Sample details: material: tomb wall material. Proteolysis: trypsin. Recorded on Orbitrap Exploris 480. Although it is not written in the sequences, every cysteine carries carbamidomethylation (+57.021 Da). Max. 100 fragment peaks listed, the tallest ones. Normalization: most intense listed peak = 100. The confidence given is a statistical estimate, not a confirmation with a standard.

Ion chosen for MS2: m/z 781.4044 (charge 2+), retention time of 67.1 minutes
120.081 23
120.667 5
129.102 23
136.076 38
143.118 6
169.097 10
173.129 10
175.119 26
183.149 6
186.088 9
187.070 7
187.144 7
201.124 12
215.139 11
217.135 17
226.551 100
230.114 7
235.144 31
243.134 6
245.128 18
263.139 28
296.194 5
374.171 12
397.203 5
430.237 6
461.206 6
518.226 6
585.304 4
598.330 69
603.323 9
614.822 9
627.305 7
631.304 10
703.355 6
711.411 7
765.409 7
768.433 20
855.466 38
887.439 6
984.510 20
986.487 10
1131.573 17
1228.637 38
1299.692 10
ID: VYAPFESGLPAPTGR - 0.99
Modifications: none
Explained intensity: 61%
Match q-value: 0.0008
Order not shown by the fragments: V1-Y2, P10-A11, P12-G14
Ions assigned: F immonium 120.081, Y immonium 136.076, int. AP 169.097, y1 175.119, a2 235.144, b2-H2O 245.128, b2 263.139, int. PFE 374.171, y4 430.237, int. PFES 461.206, int. PFESG 518.226, y6 598.330, y12++ 614.822, int. PFESGL 631.304, y7 711.411, y8 768.433, y9 855.466, y10 984.510, y11 1131.573, y12 1228.637, y13 1299.692